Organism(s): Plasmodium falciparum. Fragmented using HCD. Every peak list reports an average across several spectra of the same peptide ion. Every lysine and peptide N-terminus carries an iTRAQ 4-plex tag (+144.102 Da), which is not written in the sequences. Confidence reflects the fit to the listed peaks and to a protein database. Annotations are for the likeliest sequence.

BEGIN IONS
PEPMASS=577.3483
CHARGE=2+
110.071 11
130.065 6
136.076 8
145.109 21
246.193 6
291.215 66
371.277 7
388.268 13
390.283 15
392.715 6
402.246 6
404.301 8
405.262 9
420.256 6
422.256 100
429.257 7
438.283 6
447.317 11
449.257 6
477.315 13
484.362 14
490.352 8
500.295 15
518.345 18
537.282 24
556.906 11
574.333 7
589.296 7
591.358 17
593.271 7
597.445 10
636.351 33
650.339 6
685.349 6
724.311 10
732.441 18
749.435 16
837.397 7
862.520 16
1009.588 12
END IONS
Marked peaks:
| m/z | ion |
|---|---|
| 145.109 | tag ion |
| 291.215 | y1 |
| 405.262 | b2 |
| 422.256 | y2 |
| 490.352 | a3 |
| 518.345 | b3 |
| 537.282 | y3 |
| 636.351 | y4 |
| 732.441 | b5 |
| 749.435 | y5 |
| 862.520 | y6 |
Match: FLIVDMK
Conf.: 0.99
PTMs: only the fixed ones | Elemental formula: C49[13C]6H92N10[15N]2O12S | Order not shown by the fragments: none